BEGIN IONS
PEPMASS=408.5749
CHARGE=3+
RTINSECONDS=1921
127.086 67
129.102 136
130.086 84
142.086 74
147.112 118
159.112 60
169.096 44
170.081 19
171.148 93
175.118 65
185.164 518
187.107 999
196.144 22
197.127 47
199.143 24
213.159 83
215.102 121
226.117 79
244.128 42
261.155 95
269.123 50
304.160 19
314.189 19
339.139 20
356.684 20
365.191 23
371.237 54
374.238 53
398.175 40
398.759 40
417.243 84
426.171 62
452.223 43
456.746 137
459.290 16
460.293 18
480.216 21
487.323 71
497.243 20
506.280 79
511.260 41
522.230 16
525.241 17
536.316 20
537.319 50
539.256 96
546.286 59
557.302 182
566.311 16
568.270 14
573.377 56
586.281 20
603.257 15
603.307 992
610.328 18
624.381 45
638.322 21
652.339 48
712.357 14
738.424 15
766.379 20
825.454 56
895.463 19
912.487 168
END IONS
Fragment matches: 129.102 = y1-H2O; 130.086 = y1-NH3; 147.112 = y1; 185.164 = a2; 213.159 = b2; 244.128 = y2-NH3; 261.155 = y2; 339.139 = int. SNH; 365.191 = int. NHL; 374.238 = y3; 426.171 = int. SSNH; 452.223 = int. SNHL; 456.746 = y8 2+; 487.323 = y4; 506.280 = y9 2+; 624.381 = y5; 738.424 = y6; 825.454 = y7; 895.463 = y8-NH3; 912.487 = y8
What it could be:
* LVVSSNHLLNK 99%
Modified residues: none
Chemical formula: C54H94N16O16
Theoretical neutral mass: 1222.7034 Da
Intensity explained: 33%
Backbone bonds with an ion: 9 of 10
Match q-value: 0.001
Peptide ends: one end was not made by the enzyme

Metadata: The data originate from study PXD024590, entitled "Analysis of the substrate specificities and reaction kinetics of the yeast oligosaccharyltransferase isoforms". Organism(s): Saccharomyces cerevisiae. The study compares the two isoforms of the yeast oligosaccharyltransferase complex, containing either Ost3p or Ost6p, purified from engineered strains that express only one isoform. Mass spectrometry of the purified complexes measured glycosylation site occupancy (after EndoH treatment) and site-specific glycan profiles on the complex glycoproteins Stt3p, Wbp1p and Ost1p. Kinetic assays with synthetic peptides and lipid-linked oligosaccharides were done separately by UPLC. Sample details: strain: BY4742 derivative; material: purified oligosaccharyltransferase complex; genotype: OST3 complex only (ost6 deletion, OST3 overexpression, OST4-1D4 tag); extract: tryptic peptides, EndoH deglycosylated. Protein digestion was performed with trypsin. Instrument: Q Exactive, HCD.